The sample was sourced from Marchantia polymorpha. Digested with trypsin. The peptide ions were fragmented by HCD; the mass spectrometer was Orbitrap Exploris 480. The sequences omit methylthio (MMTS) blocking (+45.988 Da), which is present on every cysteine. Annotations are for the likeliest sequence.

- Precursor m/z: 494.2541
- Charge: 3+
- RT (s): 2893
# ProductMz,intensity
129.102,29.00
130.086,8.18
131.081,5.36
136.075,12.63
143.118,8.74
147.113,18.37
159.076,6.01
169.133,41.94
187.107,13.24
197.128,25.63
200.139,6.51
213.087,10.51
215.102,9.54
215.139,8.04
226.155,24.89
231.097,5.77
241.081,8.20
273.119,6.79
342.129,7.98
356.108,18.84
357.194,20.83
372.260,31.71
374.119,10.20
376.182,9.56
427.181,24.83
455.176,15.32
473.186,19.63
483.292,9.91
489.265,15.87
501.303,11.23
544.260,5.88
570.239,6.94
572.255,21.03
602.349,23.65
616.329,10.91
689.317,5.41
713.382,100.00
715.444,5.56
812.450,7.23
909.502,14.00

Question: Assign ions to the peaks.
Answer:
147.113  y1
372.260  y3
501.303  y4
616.329  y5
713.382  y6
357.194  y6^2+
812.450  y7
909.502  y8
374.119  b3
473.186  b4
572.255  b5
129.102  y1-18
130.086  y1-17
483.292  y4-18
241.081  b2-18
356.108  b3-18
455.176  b4-18
231.097  a2
544.260  a5
169.133  VP-28 internal
187.107  DV-28 internal
197.128  VP internal
213.087  PD internal
215.102  DV internal
226.155  PK internal
342.129  PDE internal

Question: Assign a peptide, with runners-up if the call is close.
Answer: EEDVVPVPDEPKK
Estimated confidence: confident
Likely also present: ASNILLNDK [z=2] - b2 159.076, b3 273.119, y3 376.182, y4 489.265, y5 602.349